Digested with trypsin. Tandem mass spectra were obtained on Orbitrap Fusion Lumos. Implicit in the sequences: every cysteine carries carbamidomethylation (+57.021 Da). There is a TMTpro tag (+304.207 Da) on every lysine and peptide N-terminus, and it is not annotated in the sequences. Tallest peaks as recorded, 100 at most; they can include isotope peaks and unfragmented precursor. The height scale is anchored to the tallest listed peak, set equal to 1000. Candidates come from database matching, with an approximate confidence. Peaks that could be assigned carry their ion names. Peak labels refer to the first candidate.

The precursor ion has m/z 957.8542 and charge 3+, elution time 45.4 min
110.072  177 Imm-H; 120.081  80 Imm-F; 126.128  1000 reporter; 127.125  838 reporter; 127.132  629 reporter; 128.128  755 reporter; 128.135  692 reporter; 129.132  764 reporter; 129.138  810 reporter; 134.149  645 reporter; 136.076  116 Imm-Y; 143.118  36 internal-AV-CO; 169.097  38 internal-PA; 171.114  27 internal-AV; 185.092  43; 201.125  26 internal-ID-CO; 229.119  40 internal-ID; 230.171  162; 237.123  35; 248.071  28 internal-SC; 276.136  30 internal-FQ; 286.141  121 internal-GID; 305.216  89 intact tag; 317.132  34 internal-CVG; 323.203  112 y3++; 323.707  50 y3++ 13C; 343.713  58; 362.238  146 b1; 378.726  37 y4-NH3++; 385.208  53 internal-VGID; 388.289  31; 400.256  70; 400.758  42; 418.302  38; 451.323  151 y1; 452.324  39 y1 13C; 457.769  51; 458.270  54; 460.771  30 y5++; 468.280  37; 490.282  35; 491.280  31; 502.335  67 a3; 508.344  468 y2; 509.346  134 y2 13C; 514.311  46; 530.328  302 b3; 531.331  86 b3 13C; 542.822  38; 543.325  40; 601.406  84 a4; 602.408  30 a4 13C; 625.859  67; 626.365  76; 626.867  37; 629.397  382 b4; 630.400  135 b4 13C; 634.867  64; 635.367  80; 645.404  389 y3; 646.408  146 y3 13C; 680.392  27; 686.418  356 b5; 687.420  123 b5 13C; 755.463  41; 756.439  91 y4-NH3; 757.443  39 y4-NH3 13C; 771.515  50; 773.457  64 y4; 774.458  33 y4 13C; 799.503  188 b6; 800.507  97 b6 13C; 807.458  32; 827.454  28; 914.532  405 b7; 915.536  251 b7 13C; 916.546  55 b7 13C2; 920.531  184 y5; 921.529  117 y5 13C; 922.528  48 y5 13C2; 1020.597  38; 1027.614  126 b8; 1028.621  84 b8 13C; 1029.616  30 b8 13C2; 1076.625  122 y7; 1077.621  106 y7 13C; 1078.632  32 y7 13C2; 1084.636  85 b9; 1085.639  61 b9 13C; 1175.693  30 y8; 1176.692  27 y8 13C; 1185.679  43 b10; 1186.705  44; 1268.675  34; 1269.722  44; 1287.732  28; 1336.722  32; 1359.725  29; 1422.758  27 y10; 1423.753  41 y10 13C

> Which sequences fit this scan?
- GPAVGIDLGTTYSCVGVFQHGK	high

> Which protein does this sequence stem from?
Heat shock cognate 71 kDa protein (Hspa8, P63017), residues 4 to 25.

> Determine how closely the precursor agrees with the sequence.
+5.6 ppm, based on a calculated m/z of 957.8488.

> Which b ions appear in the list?
b1, b3, b4, b5, b6, b7, b8, b9 and b10.